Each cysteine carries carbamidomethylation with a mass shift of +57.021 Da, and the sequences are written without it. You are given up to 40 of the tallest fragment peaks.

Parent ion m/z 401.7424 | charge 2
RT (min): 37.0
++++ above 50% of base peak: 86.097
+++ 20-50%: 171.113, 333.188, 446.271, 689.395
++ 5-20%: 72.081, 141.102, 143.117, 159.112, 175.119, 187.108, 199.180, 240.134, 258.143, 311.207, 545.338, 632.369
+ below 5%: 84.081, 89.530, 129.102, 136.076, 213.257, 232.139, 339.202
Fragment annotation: 175.12 -> y1, 232.14 -> y2, 333.19 -> y3, 446.27 -> y4, 545.34 -> y5, 632.37 -> y6, 689.40 -> y7, 171.11 -> b2, 258.14 -> b3, 240.13 -> b3-H2O, 339.20 -> b4-H2O, 143.12 -> a2, 159.11 -> int. SV-CO, 187.11 -> int. SV, 72.08 -> imm. V, 86.10 -> imm. L/I
Matches: {"LGSVLTGR": "99%"}
PTMs: none | Molecular formula: C34H63N11O11 | Monoisotopic mass: 801.4709 Da | Precursor mass error: -0.8 ppm | Intensity explained: 88% | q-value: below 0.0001 | Observed mass: 801.470 Da

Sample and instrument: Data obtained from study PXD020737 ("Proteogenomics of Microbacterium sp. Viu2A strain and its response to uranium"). The analysed material came from Microbacterium sp. Shotgun proteomics of the bacterium Microbacterium sp. Viu2A exposed to 10 µM uranyl nitrate versus an unexposed control. Cells were sampled 30 min, 4 h and 24 h after exposure, and proteins were identified against a database derived from the strain's complete genome. Sample conditions: strain: Viu2A. Digestion protease: trypsin. Source instrument: Q Exactive HF.